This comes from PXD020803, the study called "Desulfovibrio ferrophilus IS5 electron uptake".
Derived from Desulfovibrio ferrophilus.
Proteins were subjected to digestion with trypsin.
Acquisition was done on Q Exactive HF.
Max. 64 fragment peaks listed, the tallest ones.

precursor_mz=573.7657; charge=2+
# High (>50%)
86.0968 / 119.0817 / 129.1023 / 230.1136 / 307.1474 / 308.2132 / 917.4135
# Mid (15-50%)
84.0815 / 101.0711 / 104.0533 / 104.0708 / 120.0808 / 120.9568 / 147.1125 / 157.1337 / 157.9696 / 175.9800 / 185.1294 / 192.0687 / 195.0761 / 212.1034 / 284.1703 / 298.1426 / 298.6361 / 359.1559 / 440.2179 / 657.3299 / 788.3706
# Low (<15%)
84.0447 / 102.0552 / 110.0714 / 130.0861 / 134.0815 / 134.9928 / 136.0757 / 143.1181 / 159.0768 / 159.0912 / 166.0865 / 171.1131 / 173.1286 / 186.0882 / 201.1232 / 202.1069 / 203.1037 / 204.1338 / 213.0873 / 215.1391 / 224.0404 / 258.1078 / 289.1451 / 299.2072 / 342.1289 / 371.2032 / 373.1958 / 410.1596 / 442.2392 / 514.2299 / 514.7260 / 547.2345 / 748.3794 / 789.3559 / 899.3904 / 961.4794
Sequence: TQEMSQASHK [0.99]
Theoretical neutral mass: 1145.5135 Da
Precursor mass error: +2.9 ppm
Bond coverage: 7 of 9
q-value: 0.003
From protein: Chaperone protein DnaK (dnaK, A0A2Z6AVA5)
Protein's organism: Desulfovibrio ferrophilus
Cleavage: one end was not made by the enzyme
Fragment annotation:
- imm(E-H2O), 84.0447
- imm(K-NH3), 84.0815
- imm(Q), 101.0711
- imm(E), 102.0552
- imm(M), 104.0533
- imm(H), 110.0714
- y(1)-H2O, 129.1023
- y(1)-NH3, 130.0861
- y(1), 147.1125
- b(2)-H2O, 212.1034
- b(2)-NH3, 213.0873
- b(2), 230.1136
- y(2), 284.1703
- b(3)-NH3, 342.1289
- b(3), 359.1559
- y(3), 371.2032
- y(4), 442.2392
- y(9)-H2O 2+, 514.2299
- y(9)-NH3 2+, 514.7260
- y(6), 657.3299
- y(7), 788.3706
- y(8), 917.4135